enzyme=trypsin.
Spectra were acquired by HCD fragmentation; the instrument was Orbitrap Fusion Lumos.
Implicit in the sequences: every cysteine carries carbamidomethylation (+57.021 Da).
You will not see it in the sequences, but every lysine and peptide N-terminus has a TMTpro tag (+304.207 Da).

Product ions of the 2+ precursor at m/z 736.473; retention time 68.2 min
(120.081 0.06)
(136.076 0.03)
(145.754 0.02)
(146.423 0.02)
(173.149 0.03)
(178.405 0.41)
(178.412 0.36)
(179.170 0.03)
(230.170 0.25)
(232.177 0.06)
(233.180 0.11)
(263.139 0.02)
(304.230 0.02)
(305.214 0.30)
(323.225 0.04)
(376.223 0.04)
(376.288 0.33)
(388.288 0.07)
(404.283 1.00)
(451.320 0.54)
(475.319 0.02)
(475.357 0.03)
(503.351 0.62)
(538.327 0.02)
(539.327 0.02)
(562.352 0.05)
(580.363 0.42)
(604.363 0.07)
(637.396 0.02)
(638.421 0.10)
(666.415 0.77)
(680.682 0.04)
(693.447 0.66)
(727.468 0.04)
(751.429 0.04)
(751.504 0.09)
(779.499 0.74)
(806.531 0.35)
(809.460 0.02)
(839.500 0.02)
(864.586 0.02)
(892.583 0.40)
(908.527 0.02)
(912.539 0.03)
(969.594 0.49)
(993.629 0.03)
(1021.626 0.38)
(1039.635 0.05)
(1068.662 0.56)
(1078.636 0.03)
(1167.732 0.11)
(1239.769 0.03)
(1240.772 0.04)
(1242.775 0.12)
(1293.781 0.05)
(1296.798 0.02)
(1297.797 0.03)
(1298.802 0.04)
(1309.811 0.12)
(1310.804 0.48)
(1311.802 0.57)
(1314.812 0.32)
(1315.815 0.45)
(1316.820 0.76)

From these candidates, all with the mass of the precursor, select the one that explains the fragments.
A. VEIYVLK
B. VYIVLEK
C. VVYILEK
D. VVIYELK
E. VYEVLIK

Answer: C
b and y ion matches: 6 for A, 8 for B, 12 for C, 9 for D and 5 for E.

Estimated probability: 99%
Assignments: 404.283 [b1+], 666.415 [b3+], 779.499 [b4+], 693.447 [y3+], 503.351 [b2+], 1068.662 [y6+], 451.320 [y1+], 969.594 [y5+], 580.363 [y2+], 892.583 [b5+], 1021.626 [b6+], 806.531 [y4+], 376.288 [a1+], 305.214 [tag ion], 638.421 [a3+], 751.504 [a4+], 562.352 [y2-H2O+], 727.468 [precursor-H2O++], 376.223 [int. VYI], 475.357 [a2+], 136.076 [imm. Y], 993.629 [a6+], 263.139 [int. VY], 864.586 [a5+]